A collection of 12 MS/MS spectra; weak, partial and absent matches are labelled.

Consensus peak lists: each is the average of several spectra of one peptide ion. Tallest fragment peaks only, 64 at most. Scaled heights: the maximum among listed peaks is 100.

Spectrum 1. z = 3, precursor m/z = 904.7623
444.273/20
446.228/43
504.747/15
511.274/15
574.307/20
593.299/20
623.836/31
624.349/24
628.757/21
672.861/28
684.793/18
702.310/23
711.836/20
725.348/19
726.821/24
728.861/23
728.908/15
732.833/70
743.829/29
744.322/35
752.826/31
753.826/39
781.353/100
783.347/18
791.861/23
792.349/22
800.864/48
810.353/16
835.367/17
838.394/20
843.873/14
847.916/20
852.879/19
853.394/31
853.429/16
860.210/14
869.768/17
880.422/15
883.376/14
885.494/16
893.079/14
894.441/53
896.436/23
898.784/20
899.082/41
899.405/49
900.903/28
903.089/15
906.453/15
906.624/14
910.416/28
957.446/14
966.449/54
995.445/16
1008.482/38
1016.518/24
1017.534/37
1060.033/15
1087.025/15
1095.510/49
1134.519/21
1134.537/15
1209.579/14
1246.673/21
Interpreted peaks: 446.228 is y4; 593.299 is y5; 781.353 is y7; 894.441 is y8; 1008.482 is y9; 504.747 is y9(2+); 1095.510 is y10; 728.861 is y13(2+); 896.436 is b7; 628.757 is b11(2+); 702.310 is b12(2+); 752.826 is b13(2+); 852.879 is b15(2+); 966.449 is b17(2+); 743.829 is b13-18(2+); 744.322 is b13-17(2+); 800.864 is b14-17(2+); 843.873 is b15-18(2+); 900.903 is b16-18(2+); 957.446 is b17-18(2+); 899.082 is prec-17(3+); 853.394 is b15(2+)+i; 899.405 is prec-17(3+)+i
Proposed sequence: QLQPHEYN(deam)SGTFTLSNLGMFGVDR, probability 65%; QLQ(deam)PHEYNSGTFTLSNLGMFGVDR, probability 15%; another sequence or form, probability 20%
Positional isomers that this scan does not fully resolve.

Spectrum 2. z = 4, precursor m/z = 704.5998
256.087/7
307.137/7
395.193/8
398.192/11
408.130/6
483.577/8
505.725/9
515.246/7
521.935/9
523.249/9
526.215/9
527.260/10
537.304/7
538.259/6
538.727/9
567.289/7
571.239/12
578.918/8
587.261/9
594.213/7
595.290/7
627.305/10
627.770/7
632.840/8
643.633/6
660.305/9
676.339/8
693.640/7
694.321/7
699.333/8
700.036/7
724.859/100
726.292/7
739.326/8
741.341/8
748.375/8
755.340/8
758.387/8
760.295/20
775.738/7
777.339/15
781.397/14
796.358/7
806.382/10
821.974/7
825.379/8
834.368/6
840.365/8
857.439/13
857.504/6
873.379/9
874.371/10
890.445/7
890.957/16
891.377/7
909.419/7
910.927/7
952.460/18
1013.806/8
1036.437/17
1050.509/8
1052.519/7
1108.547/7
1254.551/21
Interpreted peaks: 748.375 is y6; 952.460 is y8; 676.339 is y12(2+); 724.859 is y13(2+); 483.577 is y13(3+); 781.397 is y14(2+); 890.445 is y16(2+); 760.295 is b6; 873.379 is b7; 1036.437 is b8; 1254.551 is b10; 627.770 is b10(2+); 523.249 is y4-17; 567.289 is y10-17(2+); 398.192 is int(PNSV)
Proposed sequence: SC(cam)VFEHIYFALPNSVVFGHAVHER, probability 90%
Bond coverage: 8 of 23

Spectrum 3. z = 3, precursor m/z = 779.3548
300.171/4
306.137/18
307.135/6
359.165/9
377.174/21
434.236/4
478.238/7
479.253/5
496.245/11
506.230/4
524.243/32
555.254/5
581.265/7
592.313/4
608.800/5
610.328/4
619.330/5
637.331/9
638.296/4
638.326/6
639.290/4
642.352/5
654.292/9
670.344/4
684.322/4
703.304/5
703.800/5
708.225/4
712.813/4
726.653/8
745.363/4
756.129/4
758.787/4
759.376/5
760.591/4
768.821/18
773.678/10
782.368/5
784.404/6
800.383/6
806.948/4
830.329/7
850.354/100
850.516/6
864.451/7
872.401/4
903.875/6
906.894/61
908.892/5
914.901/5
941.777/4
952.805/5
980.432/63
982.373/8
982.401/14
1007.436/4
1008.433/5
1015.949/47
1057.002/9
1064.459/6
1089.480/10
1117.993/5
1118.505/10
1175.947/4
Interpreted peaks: 581.265 is y10(2+); 703.304 is y12(2+); 768.821 is y13(2+); 850.354 is y14(2+); 906.894 is y15(2+); 980.432 is y16(2+); 1015.949 is y17(2+); 1089.480 is y18(2+); 726.653 is y18(3+); 1117.993 is y19(2+); 306.137 is b3; 377.174 is b4; 524.243 is b5; 637.331 is b6; 800.383 is b7; 1007.436 is y17-17(2+); 359.165 is b4-18; 506.230 is b5-18; 782.368 is b7-18; 496.245 is a5; 773.678 is prec-17(3+); 479.253 is int(FAFI); 555.254 is int(FIYM); 307.135 is b3+i; 638.326 is b6+i; 703.800 is y12(2+)+i; 1118.505 is y19(2+)+i
Proposed sequence: TGFAFIYMEDERDAEDAISR, probability 90%
Bond coverage: 9 of 19

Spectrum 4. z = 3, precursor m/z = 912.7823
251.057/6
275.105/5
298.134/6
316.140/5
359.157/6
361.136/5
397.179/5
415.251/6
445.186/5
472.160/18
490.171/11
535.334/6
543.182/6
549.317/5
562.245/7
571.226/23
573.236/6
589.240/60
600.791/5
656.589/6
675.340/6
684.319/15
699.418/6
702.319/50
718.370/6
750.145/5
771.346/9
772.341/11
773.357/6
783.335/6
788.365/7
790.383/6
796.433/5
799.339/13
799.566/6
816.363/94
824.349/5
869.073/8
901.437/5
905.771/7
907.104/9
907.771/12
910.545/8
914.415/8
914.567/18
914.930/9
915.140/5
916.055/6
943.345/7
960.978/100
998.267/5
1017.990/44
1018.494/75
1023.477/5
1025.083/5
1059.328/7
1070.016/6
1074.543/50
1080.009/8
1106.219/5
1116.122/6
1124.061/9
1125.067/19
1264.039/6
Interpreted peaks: 699.418 is y6; 549.317 is y10(2+); 960.978 is y19(2+); 1017.990 is y20(2+); 1074.543 is y21(2+); 1124.061 is y22(2+); 361.136 is b4; 490.171 is b5; 589.240 is b6; 702.319 is b7; 816.363 is b8; 790.383 is y16-18(2+); 472.160 is b5-18; 571.226 is b6-18; 684.319 is b7-18; 799.339 is b8-17; 788.365 is a8; 907.104 is prec-17(3+); 359.157 is int(GEAT); 445.186 is int(ESEV); 1018.494 is y20(2+)+i
Proposed sequence: SGESEVINPPEDAGGEATSPLEGLKPR, probability 90%
Bond coverage: 7 of 26

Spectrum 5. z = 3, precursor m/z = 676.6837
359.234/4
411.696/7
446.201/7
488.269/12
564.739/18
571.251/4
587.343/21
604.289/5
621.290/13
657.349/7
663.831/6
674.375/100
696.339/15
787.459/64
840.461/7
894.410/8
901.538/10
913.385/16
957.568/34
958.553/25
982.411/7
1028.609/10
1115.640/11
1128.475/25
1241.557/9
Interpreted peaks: 359.234 is y3; 488.269 is y4; 587.343 is y5; 674.375 is y6; 787.459 is y7; 957.568 is y9; 1028.609 is y10; 1115.640 is y11; 696.339 is b7; 913.385 is b9; 1128.475 is b12; 564.739 is b12(2+); 1241.557 is b13; 621.290 is b13(2+); 657.349 is y6-17; 982.411 is b10-18
Proposed sequence: SVHLAGMGC(cam)SAGLISVELAR, probability 99%
Bond coverage: 10 of 19

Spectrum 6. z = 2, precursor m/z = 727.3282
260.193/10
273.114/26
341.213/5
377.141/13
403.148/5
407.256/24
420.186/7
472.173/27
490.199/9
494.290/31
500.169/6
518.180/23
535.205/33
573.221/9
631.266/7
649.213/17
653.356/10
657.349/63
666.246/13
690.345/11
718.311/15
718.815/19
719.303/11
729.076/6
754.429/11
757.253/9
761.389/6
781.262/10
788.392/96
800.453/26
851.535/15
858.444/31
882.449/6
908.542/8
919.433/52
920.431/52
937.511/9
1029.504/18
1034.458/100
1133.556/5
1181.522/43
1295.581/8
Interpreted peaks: 260.193 is y2; 407.256 is y3; 494.290 is y4; 657.349 is y5; 788.392 is y6; 919.433 is y7; 1034.458 is y8; 1181.522 is y9; 1295.581 is y10; 273.114 is b3; 420.186 is b4; 535.205 is b5; 666.246 is b6; 403.148 is b4-17; 518.180 is b5-17; 649.213 is b6-17; 718.311 is prec-18(2+); 718.815 is prec-17(2+); 377.141 is int(NFD); 920.431 is y7+i
Proposed sequence: TGNFDMMYSFLK, probability 99%
Bond coverage: 9 of 11

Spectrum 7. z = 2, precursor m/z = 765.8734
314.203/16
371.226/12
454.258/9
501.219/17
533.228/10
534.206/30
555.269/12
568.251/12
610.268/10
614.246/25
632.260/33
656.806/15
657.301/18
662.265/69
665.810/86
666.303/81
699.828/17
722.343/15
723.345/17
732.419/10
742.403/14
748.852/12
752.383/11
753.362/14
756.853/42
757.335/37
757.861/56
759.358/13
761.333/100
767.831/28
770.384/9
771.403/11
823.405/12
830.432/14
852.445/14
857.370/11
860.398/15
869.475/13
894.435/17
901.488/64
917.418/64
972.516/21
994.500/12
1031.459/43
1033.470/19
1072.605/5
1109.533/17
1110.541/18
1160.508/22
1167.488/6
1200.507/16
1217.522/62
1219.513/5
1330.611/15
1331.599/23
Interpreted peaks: 534.206 is y4; 662.265 is y5; 761.333 is y6; 860.398 is y7; 917.418 is y8; 1031.459 is y9; 1160.508 is y10; 1217.522 is y11; 1330.611 is y12; 665.810 is y12(2+); 722.343 is y13(2+); 314.203 is b3; 371.226 is b4; 770.384 is b8; 869.475 is b9; 1200.507 is y11-17; 656.806 is y12-18(2+); 657.301 is y12-17(2+); 752.383 is b8-18; 753.362 is b8-17; 852.445 is b9-17; 742.403 is a8; 756.853 is prec-18(2+); 757.335 is prec-17(2+); 666.303 is y12(2+)+i; 1331.599 is y12+i
Proposed sequence: SILGENGVVQDEDR, probability 99%
Bond coverage: 10 of 13

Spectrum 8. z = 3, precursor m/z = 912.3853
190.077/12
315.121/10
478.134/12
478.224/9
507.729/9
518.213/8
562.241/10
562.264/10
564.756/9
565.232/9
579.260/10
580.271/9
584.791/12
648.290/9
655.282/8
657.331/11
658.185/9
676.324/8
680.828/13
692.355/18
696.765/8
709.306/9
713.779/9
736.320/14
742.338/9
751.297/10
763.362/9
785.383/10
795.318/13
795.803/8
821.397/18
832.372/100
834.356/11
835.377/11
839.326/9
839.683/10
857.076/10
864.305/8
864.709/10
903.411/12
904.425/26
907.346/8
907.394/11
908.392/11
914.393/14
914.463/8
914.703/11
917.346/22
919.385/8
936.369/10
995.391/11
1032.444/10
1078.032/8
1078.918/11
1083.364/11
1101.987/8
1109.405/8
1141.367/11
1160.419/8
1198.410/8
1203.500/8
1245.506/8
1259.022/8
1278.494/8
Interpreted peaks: 648.290 is y5; 832.372 is y7; 903.411 is y8; 1032.444 is y9; 655.282 is y11(2+); 907.346 is y15(2+); 1078.918 is y18(2+); 478.224 is b4; 579.260 is b5; 692.355 is b6; 821.397 is b7; 507.729 is y9-18(2+); 564.756 is y10-18(2+); 565.232 is y10-17(2+); 562.241 is b5-17; 904.425 is b8-18; 315.121 is int(NEA)
Proposed sequence: QTFTTLETC(cam)DDNYNEAPSAEDWK, probability 90%
Bond coverage: 10 of 22

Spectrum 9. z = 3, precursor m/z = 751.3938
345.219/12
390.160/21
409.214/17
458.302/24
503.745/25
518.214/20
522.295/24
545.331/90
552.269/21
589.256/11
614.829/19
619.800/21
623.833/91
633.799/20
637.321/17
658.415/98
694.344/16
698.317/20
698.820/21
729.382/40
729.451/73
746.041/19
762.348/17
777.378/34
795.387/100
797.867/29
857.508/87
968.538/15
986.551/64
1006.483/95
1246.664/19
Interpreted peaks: 345.219 is y3; 458.302 is y4; 545.331 is y5; 658.415 is y6; 729.451 is y7; 857.508 is y8; 986.551 is y9; 1246.664 is y11; 623.833 is y11(2+); 729.382 is y13(2+); 409.214 is b4; 522.295 is b5; 637.321 is b6; 694.344 is b7; 795.387 is b8; 1006.483 is b10; 503.745 is b10(2+); 552.269 is b11(2+); 633.799 is b12(2+); 698.317 is b13(2+); 762.348 is b14(2+); 797.867 is b15(2+); 968.538 is y9-18; 614.829 is y11-18(2+); 777.378 is b8-18; 390.160 is int(PYE); 518.214 is int(PYEQ); 589.256 is int(PYEQA); 698.820 is b13(2+)+i
Proposed sequence: SLHAIN(deam)GTPNPYEQAISIIGR, probability 99%
Bond coverage: 14 of 20

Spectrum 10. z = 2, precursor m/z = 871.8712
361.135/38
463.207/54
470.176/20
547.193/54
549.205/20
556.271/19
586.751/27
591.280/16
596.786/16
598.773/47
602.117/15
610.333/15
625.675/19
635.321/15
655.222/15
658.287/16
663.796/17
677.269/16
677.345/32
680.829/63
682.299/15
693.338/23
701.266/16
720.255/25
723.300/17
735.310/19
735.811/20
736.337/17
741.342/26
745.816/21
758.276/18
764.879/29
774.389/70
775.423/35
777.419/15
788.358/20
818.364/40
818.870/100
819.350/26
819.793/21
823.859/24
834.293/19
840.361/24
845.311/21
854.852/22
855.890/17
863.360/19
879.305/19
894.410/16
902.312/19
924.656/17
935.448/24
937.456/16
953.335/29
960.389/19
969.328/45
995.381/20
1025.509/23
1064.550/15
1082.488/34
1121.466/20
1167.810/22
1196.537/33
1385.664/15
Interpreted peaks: 463.207 is y4; 677.345 is y6; 774.389 is y7; 937.456 is y8; 1196.537 is y11; 598.773 is y11(2+); 735.310 is y14(2+); 361.135 is b4; 547.193 is b6; 969.328 is b10; 819.350 is y16-18(2+); 863.360 is prec-17(2+); 735.811 is y14(2+)+i
Proposed sequence: SGESGEN(deam)GSYPTLNDSK, probability 90%
Bond coverage: 7 of 16

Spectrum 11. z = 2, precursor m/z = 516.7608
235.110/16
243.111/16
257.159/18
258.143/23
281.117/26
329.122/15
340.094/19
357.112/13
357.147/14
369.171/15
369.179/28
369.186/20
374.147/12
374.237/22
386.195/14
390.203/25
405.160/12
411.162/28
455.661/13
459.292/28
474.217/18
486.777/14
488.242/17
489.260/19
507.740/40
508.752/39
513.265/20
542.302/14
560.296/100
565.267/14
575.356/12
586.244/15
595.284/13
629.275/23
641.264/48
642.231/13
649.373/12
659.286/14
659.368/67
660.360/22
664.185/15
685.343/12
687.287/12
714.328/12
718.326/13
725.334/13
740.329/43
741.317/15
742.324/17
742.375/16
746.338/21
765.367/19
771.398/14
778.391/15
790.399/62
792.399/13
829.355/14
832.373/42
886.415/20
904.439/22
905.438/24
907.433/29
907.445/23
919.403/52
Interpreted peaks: 374.237 is y3; 489.260 is y4; 560.296 is y5; 659.368 is y6; 790.399 is y7; 904.439 is y8; 243.111 is b2; 374.147 is b3; 659.286 is b6; 886.415 is b8; 257.159 is y2-18; 258.143 is y2-17; 542.302 is y5-18; 357.112 is b3-17; 641.264 is b6-18; 642.231 is b6-17; 740.329 is b7-18; 741.317 is b7-17; 507.740 is prec-18(2+); 660.360 is y6+i; 905.438 is y8+i
Proposed sequence: QNMVADVQK, probability 99%
Bond coverage: 7 of 8

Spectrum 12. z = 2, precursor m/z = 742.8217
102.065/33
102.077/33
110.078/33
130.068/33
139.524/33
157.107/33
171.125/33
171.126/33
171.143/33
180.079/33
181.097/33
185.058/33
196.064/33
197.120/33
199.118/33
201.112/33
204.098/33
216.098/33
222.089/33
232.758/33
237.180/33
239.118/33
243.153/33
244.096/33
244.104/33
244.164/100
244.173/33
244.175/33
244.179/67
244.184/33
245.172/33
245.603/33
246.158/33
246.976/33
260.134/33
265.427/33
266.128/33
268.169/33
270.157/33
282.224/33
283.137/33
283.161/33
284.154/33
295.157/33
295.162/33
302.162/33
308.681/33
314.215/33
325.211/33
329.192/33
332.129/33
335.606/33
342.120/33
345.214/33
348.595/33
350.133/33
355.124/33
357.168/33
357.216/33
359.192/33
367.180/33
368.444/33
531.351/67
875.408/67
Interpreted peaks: 244.164 is y2; 359.192 is y3; 181.097 is b2-18
Proposed sequence: TPEDQM(ox)FNFDPK, probability 60%; another sequence or form, probability 40%

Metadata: organism=Zea mays. Method used for fragmentation: CID.